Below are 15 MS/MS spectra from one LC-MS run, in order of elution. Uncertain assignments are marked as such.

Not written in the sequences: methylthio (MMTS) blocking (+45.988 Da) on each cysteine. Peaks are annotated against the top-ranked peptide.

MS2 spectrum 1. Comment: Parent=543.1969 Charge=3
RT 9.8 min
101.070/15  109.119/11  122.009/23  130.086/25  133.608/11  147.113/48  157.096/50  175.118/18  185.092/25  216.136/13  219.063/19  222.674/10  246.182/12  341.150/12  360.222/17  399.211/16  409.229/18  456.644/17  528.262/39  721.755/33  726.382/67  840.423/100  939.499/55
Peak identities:
| m/z | ion |
|---|---|
| 175.12 | y(1) +R |
| 399.21 | y(3) +HS |
| 528.26 | y(4) +E |
| 721.76 | y(12)²⁺ |
| 185.09 | b(2) +SP |
| 157.10 | a(2) |
| 101.07 | imm(Q) |
Putative peptide: SPCADTCSNQEHSR via the M+1 peak
Match confidence: more likely than not, 80%
Also possible: n/a

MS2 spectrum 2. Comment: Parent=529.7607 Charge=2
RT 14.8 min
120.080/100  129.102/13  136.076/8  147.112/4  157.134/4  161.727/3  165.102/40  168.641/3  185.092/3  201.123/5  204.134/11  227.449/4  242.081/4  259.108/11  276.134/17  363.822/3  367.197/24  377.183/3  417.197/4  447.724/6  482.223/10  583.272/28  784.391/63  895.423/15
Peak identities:
| m/z | ion |
|---|---|
| 147.11 | y(1) +K |
| 204.13 | y(2) +G |
| 367.20 | y(3) +Y |
| 482.22 | y(4) +D |
| 583.27 | y(5) +T |
| 276.13 | b(2) +FQ |
| 377.18 | b(3) +T |
| 129.10 | y(1)-H2O |
| 259.11 | b(2)-NH3 |
| 201.12 | internal-TV |
| 417.20 | internal-TVTD |
| 120.08 | imm(F) |
| 136.08 | imm(Y) |
Putative peptide: FQTVTDYGK
Match confidence: almost certain, 99%
Also possible: n/a
Monoisotopic mass: 1057.5080 Da; Share of listed intensity explained: 62%; Termini: one end was not made by the enzyme

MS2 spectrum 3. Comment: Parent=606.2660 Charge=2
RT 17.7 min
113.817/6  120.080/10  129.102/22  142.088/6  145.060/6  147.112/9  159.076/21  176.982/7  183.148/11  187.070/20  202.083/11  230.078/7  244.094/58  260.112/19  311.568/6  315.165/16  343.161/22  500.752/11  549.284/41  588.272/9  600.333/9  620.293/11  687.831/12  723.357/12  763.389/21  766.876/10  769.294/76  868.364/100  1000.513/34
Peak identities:
| m/z | ion |
|---|---|
| 620.29 | y(5) |
| 769.29 | y(6) +C |
| 868.36 | y(7) +V |
| 187.07 | b(2) +DA |
| 244.09 | b(3) +G |
| 343.16 | b(4) +V |
| 159.08 | a(2) |
| 315.17 | a(4) |
Putative peptide: DAGVVCTNETR via the M+1 peak
Match confidence: almost certain, 99%
Also possible: n/a
Monoisotopic mass: 1209.5118 Da; Share of listed intensity explained: 54%

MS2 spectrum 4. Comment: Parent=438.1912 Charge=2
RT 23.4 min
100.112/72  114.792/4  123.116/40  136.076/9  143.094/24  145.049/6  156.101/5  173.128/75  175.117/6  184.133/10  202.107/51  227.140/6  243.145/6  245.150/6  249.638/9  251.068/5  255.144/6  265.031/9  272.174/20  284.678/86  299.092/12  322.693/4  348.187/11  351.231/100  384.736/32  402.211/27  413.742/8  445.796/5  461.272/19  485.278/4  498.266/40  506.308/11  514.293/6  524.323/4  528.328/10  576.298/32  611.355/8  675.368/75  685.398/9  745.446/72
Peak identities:
| m/z | ion |
|---|---|
| 175.12 | y(1) +R |
| 272.17 | y(2) +P |
| 498.27 | y(4) +PE |
| 249.64 | y(4)²⁺ |
| 611.36 | y(5) +L |
| 265.03 | b(2) +CD |
| 255.14 | y(2)-NH3 |
Putative peptide: CDLPEPR
Match confidence: about even, 45%
Also possible: n/a

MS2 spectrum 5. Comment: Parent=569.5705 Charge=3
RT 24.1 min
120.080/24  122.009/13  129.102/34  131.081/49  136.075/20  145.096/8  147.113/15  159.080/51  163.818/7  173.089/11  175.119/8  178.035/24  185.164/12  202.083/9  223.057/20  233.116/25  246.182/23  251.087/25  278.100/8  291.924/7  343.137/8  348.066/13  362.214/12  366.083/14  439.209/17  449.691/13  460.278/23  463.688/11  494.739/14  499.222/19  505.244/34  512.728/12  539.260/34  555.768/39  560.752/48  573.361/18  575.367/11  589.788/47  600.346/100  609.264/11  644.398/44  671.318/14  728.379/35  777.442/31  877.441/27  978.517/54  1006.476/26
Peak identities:
| m/z | ion |
|---|---|
| 175.12 | y(1) +R |
| 600.35 | y(5) |
| 877.44 | y(7) +CK |
| 1006.48 | y(8) +E |
| 539.26 | y(9)²⁺ +A |
| 589.79 | y(10)²⁺ +T |
| 671.32 | y(11)²⁺ +Y |
| 366.08 | b(3) +CTD |
| 494.74 | y(8)-H2O²⁺ |
| 348.07 | b(3)-H2O |
| 122.01 | a(1) |
| 223.06 | a(2) |
| 136.08 | imm(Y) |
Putative peptide: CTDYTAECKPQVTR
Match confidence: almost certain, 99%
Also possible: n/a
Monoisotopic mass: 1705.6932 Da; Share of listed intensity explained: 31%; Termini: one end was not made by the enzyme

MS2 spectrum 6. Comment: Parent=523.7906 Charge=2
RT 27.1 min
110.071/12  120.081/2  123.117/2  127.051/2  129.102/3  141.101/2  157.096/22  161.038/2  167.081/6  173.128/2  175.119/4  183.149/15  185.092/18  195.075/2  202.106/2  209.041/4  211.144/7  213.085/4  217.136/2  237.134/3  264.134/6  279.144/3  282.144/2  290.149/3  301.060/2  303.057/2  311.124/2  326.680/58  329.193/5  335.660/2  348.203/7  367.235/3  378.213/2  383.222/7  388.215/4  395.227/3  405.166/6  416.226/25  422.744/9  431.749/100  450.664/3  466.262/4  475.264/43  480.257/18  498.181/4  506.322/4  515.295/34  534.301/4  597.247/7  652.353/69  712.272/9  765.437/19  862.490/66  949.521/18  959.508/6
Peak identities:
| m/z | ion |
|---|---|
| 175.12 | y(1) +R |
| 329.19 | y(3) +GP |
| 416.23 | y(4) +S |
| 515.30 | y(5) +V |
| 652.35 | y(6) +H |
| 326.68 | y(6)²⁺ |
| 765.44 | y(7) +I |
| 383.22 | y(7)²⁺ |
| 862.49 | y(8) +P |
| 431.75 | y(8)²⁺ |
| 949.52 | y(9) +S |
| 475.26 | y(9)²⁺ |
| 185.09 | b(2) +PS |
| 282.14 | b(3) +P |
| 395.23 | b(4) +I |
| 422.74 | y(8)-H2O²⁺ |
| 466.26 | y(9)-H2O²⁺ |
| 167.08 | b(2)-H2O |
| 264.13 | b(3)-H2O |
| 157.10 | a(2) |
| 367.24 | a(4) |
| 183.15 | internal-PI-CO |
| 211.14 | internal-PI |
| 237.13 | internal-HV |
| 348.20 | internal-PIH |
| 534.30 | internal-PIHVS |
| 110.07 | imm(H) |
Putative peptide: PSPIHVSGPR
Match confidence: almost certain, 99%
Also possible: n/a
Monoisotopic mass: 1045.5669 Da; Share of listed intensity explained: 84%; Termini: one end was not made by the enzyme

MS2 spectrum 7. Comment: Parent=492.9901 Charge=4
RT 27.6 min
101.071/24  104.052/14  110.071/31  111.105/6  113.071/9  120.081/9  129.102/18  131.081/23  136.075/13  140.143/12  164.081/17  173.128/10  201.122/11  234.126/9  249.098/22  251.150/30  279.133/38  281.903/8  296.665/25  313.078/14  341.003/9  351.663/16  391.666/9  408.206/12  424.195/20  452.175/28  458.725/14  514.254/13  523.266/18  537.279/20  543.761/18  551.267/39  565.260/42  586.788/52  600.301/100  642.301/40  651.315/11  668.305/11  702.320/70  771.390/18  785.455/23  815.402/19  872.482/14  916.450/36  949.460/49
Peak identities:
| m/z | ion |
|---|---|
| 452.18 | y(3) +QCR |
| 565.26 | y(4) +L |
| 702.32 | y(5) +H |
| 351.66 | y(5)²⁺ |
| 815.40 | y(6) +L |
| 408.21 | y(6)²⁺ |
| 916.45 | y(7) +T |
| 458.73 | y(7)²⁺ |
| 551.27 | y(9)²⁺ +GQ |
| 586.79 | y(10)²⁺ +A |
| 424.20 | b(4) |
| 537.28 | b(5) +I |
| 642.30 | y(11)-NH3²⁺ |
| 131.08 | a(2) |
| 251.15 | internal-HI |
| 101.07 | imm(Q) |
| 104.05 | imm(M) |
| 110.07 | imm(H) |
Putative peptide: GTQHIMQAGQTLHLQCR via the M+1 peak
Match confidence: almost certain, 99%
Also possible: n/a
Monoisotopic mass: 1966.9288 Da; Share of listed intensity explained: 51%

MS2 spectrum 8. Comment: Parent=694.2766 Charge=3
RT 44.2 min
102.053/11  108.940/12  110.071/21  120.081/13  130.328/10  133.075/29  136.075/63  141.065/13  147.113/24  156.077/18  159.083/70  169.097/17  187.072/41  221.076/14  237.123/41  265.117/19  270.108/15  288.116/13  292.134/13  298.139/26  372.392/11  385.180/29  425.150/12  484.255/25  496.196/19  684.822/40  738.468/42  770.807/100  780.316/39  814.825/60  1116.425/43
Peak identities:
| m/z | ion |
|---|---|
| 147.11 | y(1) +K |
| 425.15 | y(3) +CE |
| 496.20 | y(4) +A |
| 780.32 | y(6) +HF |
| 770.81 | y(13)²⁺ |
| 187.07 | b(2) +GE |
| 288.12 | b(3) +T |
| 270.11 | b(3)-H2O |
| 298.14 | internal-PAE |
| 110.07 | imm(H) |
| 120.08 | imm(F) |
| 136.08 | imm(Y) |
Putative peptide: GETYSPAEQSCVHFACEK via the M+3 peak
Match confidence: highly likely, 90%
Also possible: n/a
Monoisotopic mass: 2076.8050 Da; Share of listed intensity explained: 43%

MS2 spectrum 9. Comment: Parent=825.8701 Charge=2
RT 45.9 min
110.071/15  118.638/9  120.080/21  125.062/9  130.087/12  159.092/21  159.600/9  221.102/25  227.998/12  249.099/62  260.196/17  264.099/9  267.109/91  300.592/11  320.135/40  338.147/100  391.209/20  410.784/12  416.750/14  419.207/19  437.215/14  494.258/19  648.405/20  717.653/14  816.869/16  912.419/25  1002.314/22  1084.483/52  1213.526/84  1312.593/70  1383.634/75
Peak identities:
| m/z | ion |
|---|---|
| 260.20 | y(2) +LK |
| 648.41 | y(5) +FQL |
| 1084.48 | y(9) |
| 1213.53 | y(10) +E |
| 1312.59 | y(11) +V |
| 1383.63 | y(12) +A |
| 267.11 | b(2) +EH |
| 338.15 | b(3) +A |
| 437.22 | b(4) +V |
| 130.09 | y(1)-NH3 |
| 249.10 | b(2)-H2O |
| 320.14 | b(3)-H2O |
| 419.21 | b(4)-H2O |
| 110.07 | imm(H) |
| 120.08 | imm(F) |
Putative peptide: EHAVEGDCDFQLLK via the M+1 peak
Match confidence: almost certain, 99%
Also possible: n/a
Monoisotopic mass: 1648.7225 Da; Share of listed intensity explained: 74%

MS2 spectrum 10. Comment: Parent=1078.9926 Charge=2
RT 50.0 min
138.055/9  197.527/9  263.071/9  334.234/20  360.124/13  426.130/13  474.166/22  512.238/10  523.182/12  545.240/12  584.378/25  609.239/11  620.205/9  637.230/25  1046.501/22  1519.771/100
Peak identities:
| m/z | ion |
|---|---|
| 584.38 | y(5) |
| 1519.77 | y(13) |
| 474.17 | b(4) |
| 637.23 | b(5) +Y |
| 620.21 | b(5)-NH3 |
| 1046.50 | precursor-CH4SO²⁺ |
| 263.07 | internal-M(+15.99)D |
| 360.12 | internal-PM(+15.99)D |
| 426.13 | internal-M(+15.99)DY |
| 512.24 | internal-PVEDA |
| 523.18 | internal-PM(+15.99)DY |
Putative peptide: NPM(+15.99)DYPVEDAFCKPQLVK via the M+1 peak
Match confidence: about even, 60%
Also possible: n/a

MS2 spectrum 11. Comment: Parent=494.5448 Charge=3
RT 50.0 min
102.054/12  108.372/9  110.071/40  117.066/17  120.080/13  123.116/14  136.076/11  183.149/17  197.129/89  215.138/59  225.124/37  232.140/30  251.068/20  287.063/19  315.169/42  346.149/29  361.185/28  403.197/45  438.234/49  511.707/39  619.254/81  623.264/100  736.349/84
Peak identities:
| m/z | ion |
|---|---|
| 232.14 | y(2) +GR |
| 361.19 | y(3) +E |
| 623.26 | y(5) +CL |
| 736.35 | y(6) +L |
| 511.71 | y(8)²⁺ +CH |
| 619.25 | y(11)²⁺ +GSA |
| 225.12 | b(2)-H2O |
| 102.05 | a(1) |
| 215.14 | a(2) |
| 287.06 | internal-CH |
| 110.07 | imm(H) |
Putative peptide: ELGSACHLCLEGR via the M+2 peak
Match confidence: almost certain, 99%
Also possible: n/a
Monoisotopic mass: 1478.6138 Da; Share of listed intensity explained: 60%

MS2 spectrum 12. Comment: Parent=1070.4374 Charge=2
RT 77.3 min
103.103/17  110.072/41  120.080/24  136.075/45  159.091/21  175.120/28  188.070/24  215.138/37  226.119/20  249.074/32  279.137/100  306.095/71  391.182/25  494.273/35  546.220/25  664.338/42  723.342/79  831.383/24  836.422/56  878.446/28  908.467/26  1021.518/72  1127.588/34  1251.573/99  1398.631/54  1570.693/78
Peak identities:
| m/z | ion |
|---|---|
| 175.12 | y(1) +R |
| 494.27 | y(4) +FAT |
| 723.34 | y(6) +ND |
| 836.42 | y(7) +I |
| 1021.52 | y(9) +NA |
| 1251.57 | y(11) +DD |
| 1398.63 | y(12) +F |
| 249.07 | b(2) +VC |
| 306.10 | b(3) +G |
| 120.08 | imm(F) |
Putative peptide: VCGLCGNFDDNAINDFATR via the M+3 peak
Match confidence: more likely than not, 65%
Also possible: VCGLCGN(+0.98)FDDNAINDFATR via the M+2 peak [less likely, 35%]

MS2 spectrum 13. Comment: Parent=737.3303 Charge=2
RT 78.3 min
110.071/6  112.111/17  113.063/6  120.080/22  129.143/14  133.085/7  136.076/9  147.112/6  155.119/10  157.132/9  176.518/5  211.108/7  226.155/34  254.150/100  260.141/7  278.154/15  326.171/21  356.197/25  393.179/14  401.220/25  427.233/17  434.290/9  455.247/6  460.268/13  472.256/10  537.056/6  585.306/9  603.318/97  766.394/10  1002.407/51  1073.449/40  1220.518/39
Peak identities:
| m/z | ion |
|---|---|
| 147.11 | y(1) +K |
| 278.15 | y(2) +M |
| 393.18 | y(3) +D |
| 603.32 | y(5) +PL |
| 1002.41 | y(8) +CSY |
| 1073.45 | y(9) +A |
| 1220.52 | y(10) +F |
| 254.15 | b(2) +(+26.02)-IN |
| 401.22 | b(3) +F |
| 472.26 | b(4) +A |
| 260.14 | y(2)-H2O |
| 585.31 | y(5)-H2O |
| 112.11 | a(1) |
| 226.16 | a(2) |
| 326.17 | internal-PLD |
| 120.08 | imm(F) |
| 136.08 | imm(Y) |
Putative peptide: (+26.02)-INFACSYPLDMK
Match confidence: highly likely, 85%
Also possible: n/a
Monoisotopic mass: 1472.6502 Da; Share of listed intensity explained: 77%

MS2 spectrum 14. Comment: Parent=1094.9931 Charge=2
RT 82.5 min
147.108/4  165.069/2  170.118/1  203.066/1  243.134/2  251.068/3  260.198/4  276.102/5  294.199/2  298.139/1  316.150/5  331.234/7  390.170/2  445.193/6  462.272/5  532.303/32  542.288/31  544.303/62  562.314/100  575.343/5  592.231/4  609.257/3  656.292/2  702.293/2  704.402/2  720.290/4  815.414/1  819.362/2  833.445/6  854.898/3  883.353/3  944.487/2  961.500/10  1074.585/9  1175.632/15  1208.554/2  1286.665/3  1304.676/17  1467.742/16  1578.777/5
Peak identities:
| m/z | ion |
|---|---|
| 260.20 | y(2) +LK |
| 331.23 | y(3) +A |
| 462.27 | y(4) +M |
| 704.40 | y(6) +EL |
| 833.45 | y(7) +E |
| 961.50 | y(8) +Q |
| 1074.59 | y(9) +L |
| 1175.63 | y(10) +T |
| 1304.68 | y(11) +E |
| 1467.74 | y(12) +Y |
| 203.07 | b(2) +SD |
| 316.15 | b(3) +L |
| 445.19 | b(4) +E |
| 592.23 | b(5) +M(+15.99) |
| 1286.67 | y(11)-H2O |
| 1578.78 | y(13)-H2O |
| 298.14 | b(3)-H2O |
| 390.17 | internal-LEM(+15.99) |
Putative peptide: SDLEM(+15.99)Q(+0.98)YETLQEELMALK via the M+1 peak
Match confidence: highly likely, 90%
Also possible: n/a
Monoisotopic mass: 2186.9963 Da; Share of listed intensity explained: 30%

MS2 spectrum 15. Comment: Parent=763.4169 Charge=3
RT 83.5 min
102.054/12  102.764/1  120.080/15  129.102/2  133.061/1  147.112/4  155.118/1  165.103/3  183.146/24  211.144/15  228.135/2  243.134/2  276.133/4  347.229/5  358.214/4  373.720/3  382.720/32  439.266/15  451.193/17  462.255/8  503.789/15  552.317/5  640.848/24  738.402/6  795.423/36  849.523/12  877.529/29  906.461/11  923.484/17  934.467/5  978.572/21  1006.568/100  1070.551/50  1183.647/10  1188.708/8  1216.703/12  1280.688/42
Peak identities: -
Putative peptide: unknown

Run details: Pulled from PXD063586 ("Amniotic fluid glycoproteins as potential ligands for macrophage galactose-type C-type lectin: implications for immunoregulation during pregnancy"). Organism(s): Homo sapiens. The study tests whether human amniotic fluid glycoproteins bind the macrophage galactose-type C-type lectin (MGL, CLEC10A), a possible immunoregulatory route during pregnancy. Amniotic fluid proteins were isolated by MGL pull-down and by the GalNAc-binding lectins WFL and VVL, and identified by LC-MS/MS. MGL-isolated proteins were also separated by gel into fractions. The peptides result from digestion with trypsin. Spectrometer: Orbitrap Exploris 480.